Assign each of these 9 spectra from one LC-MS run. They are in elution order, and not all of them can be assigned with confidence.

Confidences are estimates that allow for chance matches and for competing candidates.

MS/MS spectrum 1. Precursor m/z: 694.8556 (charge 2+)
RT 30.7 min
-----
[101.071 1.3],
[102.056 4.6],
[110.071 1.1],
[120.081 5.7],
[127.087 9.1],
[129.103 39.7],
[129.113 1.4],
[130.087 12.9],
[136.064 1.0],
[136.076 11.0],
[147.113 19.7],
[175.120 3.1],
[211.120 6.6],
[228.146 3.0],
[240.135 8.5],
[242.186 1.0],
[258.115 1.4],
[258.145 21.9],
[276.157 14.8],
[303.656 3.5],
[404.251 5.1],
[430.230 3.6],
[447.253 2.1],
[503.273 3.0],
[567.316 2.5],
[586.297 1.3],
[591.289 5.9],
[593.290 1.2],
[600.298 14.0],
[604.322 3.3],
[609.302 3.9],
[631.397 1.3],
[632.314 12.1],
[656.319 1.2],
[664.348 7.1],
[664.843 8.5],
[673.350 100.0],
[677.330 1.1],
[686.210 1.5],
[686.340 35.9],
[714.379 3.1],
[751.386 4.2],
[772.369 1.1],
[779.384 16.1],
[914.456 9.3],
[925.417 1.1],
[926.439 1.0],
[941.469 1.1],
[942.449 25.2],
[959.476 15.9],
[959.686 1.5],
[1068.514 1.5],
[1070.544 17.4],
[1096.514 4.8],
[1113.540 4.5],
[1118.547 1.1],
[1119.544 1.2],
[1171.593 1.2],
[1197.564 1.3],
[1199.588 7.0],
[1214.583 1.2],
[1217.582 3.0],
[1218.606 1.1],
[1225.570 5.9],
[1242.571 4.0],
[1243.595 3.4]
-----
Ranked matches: {"ARFQEFYK(carb)EK": "strong"}
PTMs: carbamylation on K8 | Explained intensity: 52% | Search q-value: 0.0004 | Residues the ladder does not order: A1-R2, F3-Q4
Interpreted peaks: {"129.10": "y1-H2O", "686.34": "parent-NH3++", "942.45": "b7", "258.15": "y2-H2O", "147.11": "y1", "779.38": "b6", "276.16": "y2", "130.09": "y1-NH3", "632.31": "b5", "136.08": "immonium Y", "914.46": "a7", "211.12": "b2-NH3", "1225.57": "b9-NH3", "120.08": "immonium F", "1096.51": "b8-NH3", "102.06": "immonium E", "1113.54": "b8", "751.39": "a6", "430.23": "y3-NH3", "604.32": "a5", "228.15": "b2", "503.27": "b4", "447.25": "y3", "129.11": "immonium R", "101.07": "immonium Q", "593.29": "y4-NH3", "925.42": "b7-NH3"}

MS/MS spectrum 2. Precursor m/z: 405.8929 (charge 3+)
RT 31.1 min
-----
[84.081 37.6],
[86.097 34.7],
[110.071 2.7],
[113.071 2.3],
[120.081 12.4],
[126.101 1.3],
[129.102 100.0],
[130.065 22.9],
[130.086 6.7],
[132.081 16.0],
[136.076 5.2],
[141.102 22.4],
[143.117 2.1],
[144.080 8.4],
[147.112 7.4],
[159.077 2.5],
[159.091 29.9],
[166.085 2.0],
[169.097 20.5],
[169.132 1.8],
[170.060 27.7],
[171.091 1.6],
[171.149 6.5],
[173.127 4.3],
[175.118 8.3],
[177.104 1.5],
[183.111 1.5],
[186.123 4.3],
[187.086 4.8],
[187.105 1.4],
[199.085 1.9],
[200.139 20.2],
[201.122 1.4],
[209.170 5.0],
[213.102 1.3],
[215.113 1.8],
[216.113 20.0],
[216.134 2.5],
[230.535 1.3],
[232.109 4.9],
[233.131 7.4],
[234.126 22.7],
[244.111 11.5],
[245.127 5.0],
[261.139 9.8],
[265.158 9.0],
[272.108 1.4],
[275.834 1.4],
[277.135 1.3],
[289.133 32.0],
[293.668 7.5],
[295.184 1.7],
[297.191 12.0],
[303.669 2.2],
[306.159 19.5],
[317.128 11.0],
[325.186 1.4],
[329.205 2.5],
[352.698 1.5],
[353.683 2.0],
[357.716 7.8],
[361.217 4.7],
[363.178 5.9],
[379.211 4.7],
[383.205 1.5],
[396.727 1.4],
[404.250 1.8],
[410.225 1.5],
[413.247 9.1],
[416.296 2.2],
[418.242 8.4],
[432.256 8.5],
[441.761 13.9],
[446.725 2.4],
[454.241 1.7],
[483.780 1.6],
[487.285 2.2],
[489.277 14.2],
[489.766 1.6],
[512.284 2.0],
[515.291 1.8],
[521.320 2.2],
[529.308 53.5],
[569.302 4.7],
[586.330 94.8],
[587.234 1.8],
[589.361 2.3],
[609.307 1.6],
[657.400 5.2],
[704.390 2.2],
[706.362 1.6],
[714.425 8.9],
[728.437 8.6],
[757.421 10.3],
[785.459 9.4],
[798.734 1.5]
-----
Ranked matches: {"WFPAK(cam)PASVR": "weak"}
Interpreted peaks: {"529.31": "y5", "159.09": "immonium W", "306.16": "a2", "441.76": "y8++", "120.08": "immonium F", "785.46": "y7", "265.16": "y5++", "714.43": "y6", "432.26": "y4", "175.12": "y1", "357.72": "y6++", "361.22": "y3", "512.28": "y5-NH3", "515.29": "y9++"}

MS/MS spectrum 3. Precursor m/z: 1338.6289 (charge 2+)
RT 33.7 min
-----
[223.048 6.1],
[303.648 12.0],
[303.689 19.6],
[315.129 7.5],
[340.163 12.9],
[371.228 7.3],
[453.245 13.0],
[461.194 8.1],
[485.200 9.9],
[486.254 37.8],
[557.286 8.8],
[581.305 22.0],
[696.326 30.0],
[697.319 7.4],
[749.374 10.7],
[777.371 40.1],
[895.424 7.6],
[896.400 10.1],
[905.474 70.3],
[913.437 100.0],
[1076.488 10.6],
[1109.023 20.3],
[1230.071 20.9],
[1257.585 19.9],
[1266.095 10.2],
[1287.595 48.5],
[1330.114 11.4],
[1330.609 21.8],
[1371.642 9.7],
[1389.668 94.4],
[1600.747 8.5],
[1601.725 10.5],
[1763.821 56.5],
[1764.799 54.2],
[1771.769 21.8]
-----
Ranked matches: {"KLEDAGYKPSANDPNYPQNLQDAQ": "strong"}
PTMs: none | Explained intensity: 81% | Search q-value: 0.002 | Termini: one end was not made by the enzyme | Residues the ladder does not order: K1-E3, G6-Y7, P9-D13, P14-N15, P17-L20, Q21-D22, A23-Q24
Interpreted peaks: {"913.44": "y8", "1389.67": "b13", "905.47": "b8", "1763.82": "b16", "1287.60": "y11", "777.37": "b7", "486.25": "b4", "696.33": "internal-PQNLQD", "581.31": "internal-PQNLQ", "1330.61": "parent-NH3++ isotope", "1771.77": "y16", "1230.07": "b22++", "453.25": "internal-PQNL", "1330.11": "parent-NH3++", "749.37": "a7", "1076.49": "y9", "1266.10": "y23-NH3++", "896.40": "y8-NH3", "485.20": "internal-PSAND", "1371.64": "b13-H2O", "557.29": "b5", "1600.75": "b15", "461.19": "y4", "895.42": "y8-H2O", "315.13": "y3-H2O", "371.23": "b3"}

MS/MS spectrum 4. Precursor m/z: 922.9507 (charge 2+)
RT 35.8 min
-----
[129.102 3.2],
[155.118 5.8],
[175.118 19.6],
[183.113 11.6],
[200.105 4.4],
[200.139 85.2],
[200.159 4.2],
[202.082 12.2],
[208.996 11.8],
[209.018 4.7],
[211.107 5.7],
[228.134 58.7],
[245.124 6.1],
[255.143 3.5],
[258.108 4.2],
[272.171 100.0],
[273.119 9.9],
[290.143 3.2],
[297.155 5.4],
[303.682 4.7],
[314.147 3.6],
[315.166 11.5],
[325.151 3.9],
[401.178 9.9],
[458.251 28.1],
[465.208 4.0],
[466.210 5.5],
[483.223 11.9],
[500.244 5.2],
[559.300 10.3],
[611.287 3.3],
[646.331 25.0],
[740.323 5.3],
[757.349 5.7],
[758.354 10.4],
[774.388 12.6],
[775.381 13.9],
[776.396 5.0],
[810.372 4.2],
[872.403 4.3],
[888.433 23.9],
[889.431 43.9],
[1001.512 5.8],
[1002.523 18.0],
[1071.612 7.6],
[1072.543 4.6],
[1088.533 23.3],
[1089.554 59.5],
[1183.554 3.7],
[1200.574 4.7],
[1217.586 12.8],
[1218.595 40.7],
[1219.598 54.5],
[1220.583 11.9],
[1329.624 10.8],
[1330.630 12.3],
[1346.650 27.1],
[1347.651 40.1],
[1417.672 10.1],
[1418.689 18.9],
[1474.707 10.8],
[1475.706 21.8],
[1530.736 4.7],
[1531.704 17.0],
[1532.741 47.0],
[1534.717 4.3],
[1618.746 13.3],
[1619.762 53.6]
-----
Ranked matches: {"NLSGGAQQ(deam)SLNQSTWPR": "very strong"}
PTMs: deamidation on Q8 | Explained intensity: 43% | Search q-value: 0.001 | Residues the ladder does not order: N1-L2, G4-A6
Interpreted peaks: {"272.17": "y2", "200.14": "a2", "228.13": "b2", "458.25": "y3", "646.33": "y5", "888.43": "y7", "1088.53": "y9", "175.12": "y1", "1217.59": "y10", "774.39": "y6", "202.08": "internal-SGG", "483.22": "b6-NH3", "315.17": "b3", "559.30": "y4", "273.12": "internal-SGGA", "1001.51": "y8", "757.35": "b8", "211.11": "b2-NH3", "297.16": "b3-H2O", "740.32": "b8-NH3", "500.24": "b6", "1530.74": "y14", "1200.57": "y10-NH3", "258.11": "internal-QQ(deam)", "314.15": "internal-GGAQ", "255.14": "y2-NH3", "611.29": "b7-NH3"}

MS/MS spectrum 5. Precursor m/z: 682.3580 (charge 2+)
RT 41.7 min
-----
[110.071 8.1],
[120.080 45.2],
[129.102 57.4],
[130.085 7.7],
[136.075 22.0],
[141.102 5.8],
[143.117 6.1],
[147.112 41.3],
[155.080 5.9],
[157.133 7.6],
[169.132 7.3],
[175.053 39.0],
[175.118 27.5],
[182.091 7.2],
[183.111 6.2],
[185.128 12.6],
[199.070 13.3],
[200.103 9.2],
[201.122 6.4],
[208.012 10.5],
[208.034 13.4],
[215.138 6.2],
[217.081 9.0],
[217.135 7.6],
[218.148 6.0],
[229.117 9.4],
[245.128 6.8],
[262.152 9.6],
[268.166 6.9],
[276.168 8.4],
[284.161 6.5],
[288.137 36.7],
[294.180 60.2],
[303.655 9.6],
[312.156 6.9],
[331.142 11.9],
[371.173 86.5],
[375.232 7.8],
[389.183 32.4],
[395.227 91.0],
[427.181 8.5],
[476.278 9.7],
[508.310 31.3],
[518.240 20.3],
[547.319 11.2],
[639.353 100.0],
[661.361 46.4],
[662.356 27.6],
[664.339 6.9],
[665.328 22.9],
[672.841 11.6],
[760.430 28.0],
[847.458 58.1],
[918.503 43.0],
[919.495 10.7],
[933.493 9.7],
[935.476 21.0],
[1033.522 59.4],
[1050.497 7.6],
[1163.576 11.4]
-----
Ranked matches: {"QSIDASVNATLSR selected as M+2": "weak", "Q(deam)SIDASVNATLSR selected as M+1": "weak"}
A deamidated peptide is hard to tell from a heavier isotope of the unmodified one.
Interpreted peaks, assuming the first: {"1033.52": "y10", "847.46": "y8", "661.36": "y6", "918.50": "y9", "760.43": "y7", "175.12": "y1", "199.07": "b2-NH3", "672.84": "parent-NH3++", "547.32": "y5", "476.28": "y4", "262.15": "y2", "427.18": "b4-NH3", "375.23": "y3", "312.16": "b3-NH3", "245.13": "y2-NH3"}

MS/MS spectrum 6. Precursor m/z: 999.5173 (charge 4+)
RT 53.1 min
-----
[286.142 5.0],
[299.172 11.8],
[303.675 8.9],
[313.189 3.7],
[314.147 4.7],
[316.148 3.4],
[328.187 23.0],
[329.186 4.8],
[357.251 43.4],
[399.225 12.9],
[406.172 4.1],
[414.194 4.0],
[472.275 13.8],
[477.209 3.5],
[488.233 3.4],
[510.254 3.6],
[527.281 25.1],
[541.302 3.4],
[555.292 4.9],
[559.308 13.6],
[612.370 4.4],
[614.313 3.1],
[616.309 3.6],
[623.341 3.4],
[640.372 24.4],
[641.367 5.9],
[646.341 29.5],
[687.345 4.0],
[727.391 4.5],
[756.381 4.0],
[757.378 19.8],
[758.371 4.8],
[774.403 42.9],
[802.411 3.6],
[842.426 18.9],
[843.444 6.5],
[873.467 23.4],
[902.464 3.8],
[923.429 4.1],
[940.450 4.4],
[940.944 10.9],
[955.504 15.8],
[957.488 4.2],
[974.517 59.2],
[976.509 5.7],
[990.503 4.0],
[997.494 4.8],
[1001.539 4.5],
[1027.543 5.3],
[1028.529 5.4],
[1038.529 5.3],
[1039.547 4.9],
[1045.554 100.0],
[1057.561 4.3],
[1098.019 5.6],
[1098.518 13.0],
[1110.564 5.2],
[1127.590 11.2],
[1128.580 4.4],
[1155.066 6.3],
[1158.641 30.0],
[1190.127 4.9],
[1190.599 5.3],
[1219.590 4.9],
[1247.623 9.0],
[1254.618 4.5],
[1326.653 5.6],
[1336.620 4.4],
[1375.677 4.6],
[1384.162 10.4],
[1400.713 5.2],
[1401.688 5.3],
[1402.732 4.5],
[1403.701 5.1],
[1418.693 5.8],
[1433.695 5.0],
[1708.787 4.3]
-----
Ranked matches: {"LDVAQISDITAVDSADTFERPIYAGN(deam)AIATVQSSDPIK selected as M+2": "strong"}
PTMs: deamidation on N26 | Explained intensity: 77% | Residues the ladder does not order: L1-V3, T10-A11, S14-A15, T17-E19, R20-A27, P36-K38
Interpreted peaks: {"1045.55": "y10", "974.52": "y9", "357.25": "y3", "774.40": "y7", "1158.64": "y11", "646.34": "y6", "527.28": "b5", "640.37": "b6", "873.47": "y8", "328.19": "b3", "757.38": "y7-NH3", "842.43": "b8", "955.50": "b9", "472.28": "y4", "559.31": "y5", "399.23": "b4", "299.17": "internal-VAQ", "1127.59": "b11", "1384.16": "y26++", "1247.62": "y23++", "1326.65": "y25++", "1028.53": "y10-NH3", "1027.54": "y10-H2O", "1038.53": "b10-H2O", "1110.56": "b11-NH3", "286.14": "internal-DVA", "1433.70": "y27++", "1039.55": "b10-NH3", "1190.13": "y22++", "1375.68": "y26-NH3++", "727.39": "b7", "1001.54": "y19++", "612.37": "a6", "1057.56": "y20-NH3++", "957.49": "y9-NH3", "756.38": "y7-H2O", "313.19": "internal-AQI", "510.25": "b5-NH3", "623.34": "b6-NH3", "541.30": "y5-H2O", "316.15": "internal-ISD"}

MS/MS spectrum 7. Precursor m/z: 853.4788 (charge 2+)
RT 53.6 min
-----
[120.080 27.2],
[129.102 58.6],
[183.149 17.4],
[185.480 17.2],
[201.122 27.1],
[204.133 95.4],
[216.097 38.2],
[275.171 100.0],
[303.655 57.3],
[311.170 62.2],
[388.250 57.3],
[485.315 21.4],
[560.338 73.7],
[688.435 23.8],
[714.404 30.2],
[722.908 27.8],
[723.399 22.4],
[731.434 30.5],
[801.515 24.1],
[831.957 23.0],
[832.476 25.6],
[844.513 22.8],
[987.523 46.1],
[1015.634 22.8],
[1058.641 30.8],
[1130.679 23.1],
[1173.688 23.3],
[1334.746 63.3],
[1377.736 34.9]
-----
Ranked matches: {"ISQGFDTLLK(carb)TALAGK": "moderate"}
Interpreted peaks: {"275.17": "y3", "204.13": "y2", "560.34": "y6", "311.17": "b3-H2O", "129.10": "y1-H2O", "388.25": "y4", "216.10": "internal-SQ", "1058.64": "y10", "731.43": "y7", "714.40": "y7-NH3", "120.08": "immonium F", "201.12": "b2", "1173.69": "y11", "844.51": "y8"}

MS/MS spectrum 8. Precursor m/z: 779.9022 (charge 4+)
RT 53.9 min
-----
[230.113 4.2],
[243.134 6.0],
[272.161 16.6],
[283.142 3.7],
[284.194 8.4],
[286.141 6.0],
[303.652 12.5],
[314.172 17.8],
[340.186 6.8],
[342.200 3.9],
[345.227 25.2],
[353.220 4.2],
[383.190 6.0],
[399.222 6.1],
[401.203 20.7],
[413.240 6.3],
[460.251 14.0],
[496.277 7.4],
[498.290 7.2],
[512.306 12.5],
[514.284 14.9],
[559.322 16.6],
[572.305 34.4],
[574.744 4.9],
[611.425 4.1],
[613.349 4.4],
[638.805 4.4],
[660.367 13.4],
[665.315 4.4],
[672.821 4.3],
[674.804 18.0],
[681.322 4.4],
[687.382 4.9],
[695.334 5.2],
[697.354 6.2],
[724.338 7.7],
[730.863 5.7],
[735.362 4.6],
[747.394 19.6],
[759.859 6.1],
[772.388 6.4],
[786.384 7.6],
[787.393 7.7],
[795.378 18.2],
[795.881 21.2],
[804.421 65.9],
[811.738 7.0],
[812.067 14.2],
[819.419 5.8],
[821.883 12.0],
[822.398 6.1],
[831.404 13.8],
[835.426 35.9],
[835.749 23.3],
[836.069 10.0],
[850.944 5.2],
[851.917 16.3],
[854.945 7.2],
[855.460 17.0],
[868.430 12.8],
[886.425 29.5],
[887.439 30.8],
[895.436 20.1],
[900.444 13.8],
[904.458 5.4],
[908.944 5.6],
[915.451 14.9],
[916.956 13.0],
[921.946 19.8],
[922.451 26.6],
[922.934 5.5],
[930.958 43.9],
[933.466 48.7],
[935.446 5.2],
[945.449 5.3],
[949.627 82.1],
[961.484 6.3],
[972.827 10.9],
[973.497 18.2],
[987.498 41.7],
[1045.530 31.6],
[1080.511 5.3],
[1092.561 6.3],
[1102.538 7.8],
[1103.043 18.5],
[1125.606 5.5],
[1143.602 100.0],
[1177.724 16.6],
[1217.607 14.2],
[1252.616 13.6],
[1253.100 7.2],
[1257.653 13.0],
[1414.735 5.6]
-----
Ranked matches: {"TVAELVATQNPADVAALSALPLEGSTVDAVR, carrying a calcium ion in place of two protons (+37.947 Da) at an undetermined site": "strong"}
From protein: Elongation factor Ts (tsf, A0A0J5WH63) | Location: 95-125
Interpreted peaks: {"1143.60": "y11", "804.42": "y8", "933.47": "y9", "572.31": "y11++", "1045.53": "y21++", "345.23": "y3", "401.20": "b4", "747.39": "y7", "1103.04": "y22++ isotope", "314.17": "internal-AEL", "559.32": "y5", "272.16": "b3", "514.28": "b5", "915.45": "y9-H2O", "460.25": "y4", "1252.62": "y25++", "660.37": "y6", "284.19": "internal-LVA", "1102.54": "y22++", "787.39": "y8-NH3", "496.28": "b5-H2O", "340.19": "internal-PLE", "413.24": "internal-VAEL", "961.48": "y19++", "383.19": "b4-H2O", "286.14": "internal-VDA", "1414.74": "y14", "1125.61": "y11-H2O", "613.35": "b6", "342.20": "internal-ELV", "283.14": "internal-NPA"}

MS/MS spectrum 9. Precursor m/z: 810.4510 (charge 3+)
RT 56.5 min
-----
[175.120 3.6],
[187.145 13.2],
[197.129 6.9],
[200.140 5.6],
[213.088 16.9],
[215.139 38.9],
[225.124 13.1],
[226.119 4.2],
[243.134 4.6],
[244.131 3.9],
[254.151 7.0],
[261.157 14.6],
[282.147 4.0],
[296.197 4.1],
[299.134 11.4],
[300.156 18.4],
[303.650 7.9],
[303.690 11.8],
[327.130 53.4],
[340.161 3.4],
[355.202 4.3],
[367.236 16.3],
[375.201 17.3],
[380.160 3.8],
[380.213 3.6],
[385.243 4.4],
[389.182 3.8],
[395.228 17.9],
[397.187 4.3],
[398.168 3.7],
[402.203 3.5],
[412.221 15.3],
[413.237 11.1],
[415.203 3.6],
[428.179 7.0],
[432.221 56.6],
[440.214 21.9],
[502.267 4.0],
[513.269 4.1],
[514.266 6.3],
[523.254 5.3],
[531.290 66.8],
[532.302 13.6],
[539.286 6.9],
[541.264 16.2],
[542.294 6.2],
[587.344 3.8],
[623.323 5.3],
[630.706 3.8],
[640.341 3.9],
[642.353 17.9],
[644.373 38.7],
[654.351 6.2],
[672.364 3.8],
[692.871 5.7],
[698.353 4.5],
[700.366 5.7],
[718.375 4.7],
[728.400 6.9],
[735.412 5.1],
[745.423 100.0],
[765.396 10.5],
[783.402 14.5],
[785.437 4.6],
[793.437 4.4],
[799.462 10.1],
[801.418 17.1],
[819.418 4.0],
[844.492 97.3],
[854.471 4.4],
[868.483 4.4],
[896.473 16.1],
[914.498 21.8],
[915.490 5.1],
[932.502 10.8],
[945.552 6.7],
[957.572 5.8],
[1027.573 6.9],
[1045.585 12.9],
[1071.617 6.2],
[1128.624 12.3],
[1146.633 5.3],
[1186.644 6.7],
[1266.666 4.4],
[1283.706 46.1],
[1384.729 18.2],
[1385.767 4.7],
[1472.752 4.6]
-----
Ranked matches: no confident match

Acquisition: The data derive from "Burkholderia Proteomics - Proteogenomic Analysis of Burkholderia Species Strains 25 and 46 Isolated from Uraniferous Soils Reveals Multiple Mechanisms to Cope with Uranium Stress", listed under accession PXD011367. Origin (species): Burkholderia sp. H5.7(2011). Recorded for this sample: strain: SRS-46; genome: SAMN08567954; material: cells; treatment: uranyl nitrate; dose: 1000 µM uranium; time: 1 day; medium: 4 M medium with 0.04% yeast extract. Digested with trypsin. Instrument for these spectra: Q Exactive.